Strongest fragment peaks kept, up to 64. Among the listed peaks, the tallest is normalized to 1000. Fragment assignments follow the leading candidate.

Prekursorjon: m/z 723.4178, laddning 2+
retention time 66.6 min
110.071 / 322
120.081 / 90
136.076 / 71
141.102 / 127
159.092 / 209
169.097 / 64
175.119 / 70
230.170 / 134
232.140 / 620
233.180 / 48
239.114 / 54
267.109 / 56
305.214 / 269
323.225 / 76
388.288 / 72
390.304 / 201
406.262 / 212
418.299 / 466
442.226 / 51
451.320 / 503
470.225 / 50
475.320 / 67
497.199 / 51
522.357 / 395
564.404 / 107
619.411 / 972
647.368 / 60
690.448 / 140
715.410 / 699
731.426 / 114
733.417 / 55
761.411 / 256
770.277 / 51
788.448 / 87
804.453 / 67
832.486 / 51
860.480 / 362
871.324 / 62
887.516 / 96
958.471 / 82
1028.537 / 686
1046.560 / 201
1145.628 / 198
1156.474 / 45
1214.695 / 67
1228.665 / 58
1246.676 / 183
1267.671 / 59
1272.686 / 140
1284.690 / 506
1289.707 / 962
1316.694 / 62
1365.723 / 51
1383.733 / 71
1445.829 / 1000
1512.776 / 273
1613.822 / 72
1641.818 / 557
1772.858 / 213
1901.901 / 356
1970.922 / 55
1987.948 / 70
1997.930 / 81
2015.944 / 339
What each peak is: {"y1": 175.119, "y2": 232.140, "y7": 715.410, "y10": 1028.537, "b1": 418.299, "b4": 731.426, "b5": 788.448, "b6": 887.516, "b9": 1214.695, "a1": 390.304, "parent": 1445.829, "internal PTDGV": 470.225, "whole tag": 305.214}
Sequence: [+304.2071]-LPTDGVVLDGR - high
Mods: a TMTpro tag on the N-terminus
Formula: C57[13C]7H109N15[15N]2O20
Share of listed intensity explained: 32%
Bonds covered: 6 of 10
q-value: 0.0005
Source protein: Low-density lipoprotein receptor-related protein 11 (Lrp11, F1M753)
Organism: Rattus norvegicus
Measured neutral mass: 1444.821 Da
Apparently also in the isolation window: [+304.2071]-TPSGNVWVTHEEMENLAAPAK[+304.2071] (4+), giving y1 451.320, y2 522.357, y3 619.411, b4 647.368, y4 690.448, b5 761.411, b6 860.480, b7 1046.560, b8 1145.628, b9 1246.676, b10 1383.733, b11 1512.776, b12 1641.818, b13 1772.858, b14 1901.901, b15 2015.944

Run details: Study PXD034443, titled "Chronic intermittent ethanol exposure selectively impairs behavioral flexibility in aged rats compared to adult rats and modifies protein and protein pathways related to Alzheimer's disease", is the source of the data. Derived from Rattus norvegicus. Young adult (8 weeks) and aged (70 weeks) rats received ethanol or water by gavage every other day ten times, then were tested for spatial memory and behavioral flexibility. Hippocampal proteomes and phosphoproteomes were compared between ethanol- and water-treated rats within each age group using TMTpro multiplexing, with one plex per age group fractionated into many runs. The sample: material: hippocampus; time: young adult (8 weeks old at start); tmt mix: ethanol gavage and water gavage rats; fraction: 23. Proteins were subjected to digestion with trypsin. Instrument used: Q Exactive HF.